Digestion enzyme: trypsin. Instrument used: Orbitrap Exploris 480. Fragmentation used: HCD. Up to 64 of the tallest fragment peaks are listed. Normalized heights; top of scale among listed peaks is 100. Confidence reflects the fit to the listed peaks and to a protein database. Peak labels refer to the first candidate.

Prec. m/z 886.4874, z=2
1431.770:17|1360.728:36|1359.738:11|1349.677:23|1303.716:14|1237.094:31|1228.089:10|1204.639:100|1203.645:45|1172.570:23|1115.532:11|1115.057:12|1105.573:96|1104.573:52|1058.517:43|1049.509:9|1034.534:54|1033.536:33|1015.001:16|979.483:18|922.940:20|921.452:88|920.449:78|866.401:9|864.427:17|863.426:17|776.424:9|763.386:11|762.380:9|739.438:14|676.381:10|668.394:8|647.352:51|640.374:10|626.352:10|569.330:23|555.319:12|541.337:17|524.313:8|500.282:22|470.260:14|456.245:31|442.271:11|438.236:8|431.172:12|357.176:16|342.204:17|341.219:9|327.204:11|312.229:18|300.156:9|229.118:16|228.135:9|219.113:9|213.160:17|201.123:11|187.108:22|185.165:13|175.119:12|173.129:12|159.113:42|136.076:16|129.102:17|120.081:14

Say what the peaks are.
175.119 (y1+ +R); 500.282 (y4+ +PVE); 647.352 (y5+ +F); 762.380 (y6+ +D); 863.426 (y7+ +T); 920.449 (y8+ +G); 1033.536 (y9+ +L); 1104.573 (y10+ +A); 1203.645 (y11+ +V); 1359.738 (y13+ +GV); 229.118 (b2+ +LD); 342.204 (b3+ +I); 470.260 (b5+ +AG); 569.330 (b6+ +V); 668.394 (b7+ +V); 739.438 (b8+ +A); 201.123 (a2+); 541.337 (a6+); 228.135 (int. AGV); 300.156 (int. DIA); 327.204 (int. AGVV); 341.219 (int. IAGV); 357.176 (int. DIAG); 120.081 (immonium F); 864.427 (y7+ isotope); 921.452 (y8+ isotope)

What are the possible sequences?
LDIAGVVALGTDFPVER
Posterior probability: 99%

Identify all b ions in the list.
b2, b3, b5, b6, b7 and b8.

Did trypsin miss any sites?
Zero.

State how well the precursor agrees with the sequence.
+4.9 ppm, based on a calculated m/z of 886.4831.